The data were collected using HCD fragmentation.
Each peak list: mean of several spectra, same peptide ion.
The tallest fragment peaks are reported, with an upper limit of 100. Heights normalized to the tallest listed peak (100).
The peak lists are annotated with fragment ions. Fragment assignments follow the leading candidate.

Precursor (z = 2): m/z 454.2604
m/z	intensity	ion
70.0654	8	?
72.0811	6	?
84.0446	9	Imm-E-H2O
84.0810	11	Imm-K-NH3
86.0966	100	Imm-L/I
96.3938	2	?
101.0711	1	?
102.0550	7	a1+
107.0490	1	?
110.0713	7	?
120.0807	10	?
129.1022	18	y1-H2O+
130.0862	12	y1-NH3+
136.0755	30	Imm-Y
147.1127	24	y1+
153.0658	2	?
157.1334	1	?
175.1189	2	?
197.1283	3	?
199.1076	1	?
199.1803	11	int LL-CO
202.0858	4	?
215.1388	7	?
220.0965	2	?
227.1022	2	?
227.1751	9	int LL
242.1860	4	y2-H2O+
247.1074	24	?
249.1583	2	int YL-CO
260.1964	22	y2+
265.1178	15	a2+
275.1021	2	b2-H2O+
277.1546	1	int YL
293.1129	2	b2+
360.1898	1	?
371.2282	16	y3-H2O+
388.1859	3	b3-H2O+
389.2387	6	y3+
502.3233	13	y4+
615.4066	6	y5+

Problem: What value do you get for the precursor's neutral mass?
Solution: 906.506 Da, found by subtracting 1.00728 from the m/z and multiplying the difference by 2.

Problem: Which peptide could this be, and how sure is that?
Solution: EYLLELK
Match confidence: firm

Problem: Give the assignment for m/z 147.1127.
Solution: At m/z 147.1127 the ion is y1+, which denotes the last residue (K), charge 1+.

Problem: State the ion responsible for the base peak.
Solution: The annotation at m/z 86.0966 is Imm-L/I, which stands for the immonium ion of leucine or isoleucine.